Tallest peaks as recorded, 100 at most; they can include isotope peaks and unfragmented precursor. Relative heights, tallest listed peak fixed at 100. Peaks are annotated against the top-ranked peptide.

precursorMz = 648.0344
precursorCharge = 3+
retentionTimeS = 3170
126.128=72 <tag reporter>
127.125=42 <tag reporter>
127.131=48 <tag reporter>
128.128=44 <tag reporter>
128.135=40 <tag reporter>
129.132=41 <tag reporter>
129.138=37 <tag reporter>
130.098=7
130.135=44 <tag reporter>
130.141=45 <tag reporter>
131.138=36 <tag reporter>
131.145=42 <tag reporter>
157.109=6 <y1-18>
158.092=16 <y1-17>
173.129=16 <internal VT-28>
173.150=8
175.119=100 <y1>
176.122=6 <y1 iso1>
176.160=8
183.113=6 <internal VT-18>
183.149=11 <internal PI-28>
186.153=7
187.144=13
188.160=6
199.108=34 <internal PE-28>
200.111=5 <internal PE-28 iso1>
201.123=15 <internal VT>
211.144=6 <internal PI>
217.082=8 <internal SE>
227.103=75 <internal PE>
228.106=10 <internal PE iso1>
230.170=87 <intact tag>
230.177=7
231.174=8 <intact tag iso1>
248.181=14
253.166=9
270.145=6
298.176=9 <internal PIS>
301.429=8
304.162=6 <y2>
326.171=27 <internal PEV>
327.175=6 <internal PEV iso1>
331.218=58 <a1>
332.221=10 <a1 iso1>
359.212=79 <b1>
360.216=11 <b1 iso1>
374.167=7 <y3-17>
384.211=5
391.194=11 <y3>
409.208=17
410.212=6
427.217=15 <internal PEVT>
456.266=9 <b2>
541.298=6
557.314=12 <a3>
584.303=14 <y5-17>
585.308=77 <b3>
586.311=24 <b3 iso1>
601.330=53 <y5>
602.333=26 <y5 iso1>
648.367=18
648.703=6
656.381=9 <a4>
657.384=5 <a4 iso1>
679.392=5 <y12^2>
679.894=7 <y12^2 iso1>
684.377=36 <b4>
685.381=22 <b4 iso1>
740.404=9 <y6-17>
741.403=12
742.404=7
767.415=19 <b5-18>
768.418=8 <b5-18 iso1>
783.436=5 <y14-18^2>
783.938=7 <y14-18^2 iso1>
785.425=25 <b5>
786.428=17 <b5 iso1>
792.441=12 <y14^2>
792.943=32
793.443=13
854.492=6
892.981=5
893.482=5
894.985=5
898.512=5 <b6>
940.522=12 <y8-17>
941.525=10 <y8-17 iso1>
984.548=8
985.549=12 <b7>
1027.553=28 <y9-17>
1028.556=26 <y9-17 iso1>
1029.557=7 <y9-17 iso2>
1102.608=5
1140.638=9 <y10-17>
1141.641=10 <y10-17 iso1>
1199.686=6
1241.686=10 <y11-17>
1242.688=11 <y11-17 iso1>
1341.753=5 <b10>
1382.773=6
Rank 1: [TMT6plex]-EPEVTISSIRPISER
Conf.: almost certain, 99%
Alternatives: none close
Theoretical neutral mass: 1941.0734 Da; Precursor mass error: +4.1 ppm; Backbone bonds with an ion: 11 of 14; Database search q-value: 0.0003; Protein match: ADP-ribosylation factor GTPase-activating protein 2 (Arfgap2, Q99K28); Protein's organism: Mus musculus; Precursor neutral mass: 1941.081 Da; Order not fixed by the main ion series: S8-R10, P11-I12

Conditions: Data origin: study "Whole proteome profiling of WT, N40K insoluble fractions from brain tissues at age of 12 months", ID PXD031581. Sample species: Mus musculus. Experimental condition: run type: fraction series; material: hippocampus; time: 12 months of age; extract: RIPA-insoluble fraction (8 M urea, 2% SDS); tmt mix: wild type and N40K transgenic; fraction: 34. Digested with trypsin. Acquisition details: instrument Q Exactive HF, fragmentation HCD.